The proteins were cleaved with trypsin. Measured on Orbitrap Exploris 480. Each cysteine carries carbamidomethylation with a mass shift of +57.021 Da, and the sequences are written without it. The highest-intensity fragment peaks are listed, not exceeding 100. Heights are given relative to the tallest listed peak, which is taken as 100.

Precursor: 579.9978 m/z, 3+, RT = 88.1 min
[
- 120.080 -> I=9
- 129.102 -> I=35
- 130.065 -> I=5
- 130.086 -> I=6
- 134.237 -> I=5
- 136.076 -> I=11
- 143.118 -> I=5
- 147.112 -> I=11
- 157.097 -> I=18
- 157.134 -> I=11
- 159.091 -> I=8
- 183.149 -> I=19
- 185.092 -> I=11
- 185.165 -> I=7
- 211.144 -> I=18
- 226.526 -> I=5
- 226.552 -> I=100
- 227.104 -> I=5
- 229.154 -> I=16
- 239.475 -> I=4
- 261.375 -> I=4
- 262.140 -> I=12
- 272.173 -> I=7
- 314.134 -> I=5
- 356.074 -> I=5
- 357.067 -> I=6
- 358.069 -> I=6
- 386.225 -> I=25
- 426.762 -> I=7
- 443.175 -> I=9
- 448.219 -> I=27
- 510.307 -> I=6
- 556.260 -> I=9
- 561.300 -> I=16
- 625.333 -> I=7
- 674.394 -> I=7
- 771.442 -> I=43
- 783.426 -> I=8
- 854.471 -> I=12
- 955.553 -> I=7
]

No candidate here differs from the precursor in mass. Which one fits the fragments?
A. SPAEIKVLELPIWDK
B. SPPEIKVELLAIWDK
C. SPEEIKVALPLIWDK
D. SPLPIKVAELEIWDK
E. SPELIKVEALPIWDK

C = SPEEIKVALPLIWDK. A count of matched b and y ions gives 7 for A, 5 for B, 14 for C, 5 for D and 8 for E.

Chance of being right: 0.99
Ion assignments:
129.102,y1-H2O+
130.086,y1-NH3+
147.112,y1+
157.097,a2+
159.091,immonium W
183.149,internal LP-CO
185.092,b2+
211.144,internal LP
227.104,internal PE
262.140,y2+
314.134,b3+
386.225,y6++
443.175,b4+
448.219,y3+
510.307,internal PLIW
556.260,b5+
561.300,y4+
625.333,internal PLIWD
674.394,y5+
771.442,y6+
783.426,b7+
854.471,b8+
955.553,y8+